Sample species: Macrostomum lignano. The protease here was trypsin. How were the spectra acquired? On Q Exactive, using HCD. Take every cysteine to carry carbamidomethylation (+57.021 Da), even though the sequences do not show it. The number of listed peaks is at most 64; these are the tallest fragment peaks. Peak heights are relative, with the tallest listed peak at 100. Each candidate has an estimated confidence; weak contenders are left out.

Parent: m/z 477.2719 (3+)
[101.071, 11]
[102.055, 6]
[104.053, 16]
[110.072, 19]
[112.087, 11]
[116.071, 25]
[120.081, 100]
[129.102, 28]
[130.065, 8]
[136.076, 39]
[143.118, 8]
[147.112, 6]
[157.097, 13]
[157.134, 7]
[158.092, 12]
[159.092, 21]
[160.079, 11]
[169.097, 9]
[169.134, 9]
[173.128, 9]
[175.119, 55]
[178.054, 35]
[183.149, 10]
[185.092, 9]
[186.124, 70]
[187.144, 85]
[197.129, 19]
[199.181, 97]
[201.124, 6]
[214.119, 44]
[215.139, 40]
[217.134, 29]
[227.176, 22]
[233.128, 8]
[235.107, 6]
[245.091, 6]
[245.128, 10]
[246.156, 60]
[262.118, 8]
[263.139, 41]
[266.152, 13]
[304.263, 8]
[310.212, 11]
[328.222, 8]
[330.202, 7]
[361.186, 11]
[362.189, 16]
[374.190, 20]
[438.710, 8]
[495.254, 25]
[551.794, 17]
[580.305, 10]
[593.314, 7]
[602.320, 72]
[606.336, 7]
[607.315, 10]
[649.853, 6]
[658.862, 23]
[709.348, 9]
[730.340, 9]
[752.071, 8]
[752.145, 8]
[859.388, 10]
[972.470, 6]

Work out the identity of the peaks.
175.12 = y1+ +R; 246.16 = y2+ +A; 266.15 = y4++ +RE; 374.19 = y6++ +SE; 438.71 = y7++ +E; 495.25 = y8++ +L; 551.79 = y9++ +L; 602.32 = y10++ +T; 658.86 = y11++ +L; 227.18 = b2+ +IL; 328.22 = b3+ +T; 158.09 = y1-NH3+; 730.34 = y6-NH3+; 859.39 = y7-NH3+; 972.47 = y8-NH3+; 593.31 = y10-H2O++; 649.85 = y11-H2O++; 310.21 = b3-H2O+; 199.18 = a2+; 102.06 = E immonium; 112.09 = R-NH3 immonium

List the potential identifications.
ILTLLESEREAR
Match confidence: very strong, 99%
Close rivals: -

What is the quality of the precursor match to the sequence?
That is an error of +0.2 ppm, since the calculated m/z is 477.2718.

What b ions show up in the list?
b2 and b3.

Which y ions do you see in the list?
y1, y2, y4, y6, y7, y8, y9, y10 and y11.

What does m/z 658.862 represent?
The ion y11++ gives the peak at m/z 658.862; it corresponds to the last 11 residues (LTLLESEREAR), charge 2+.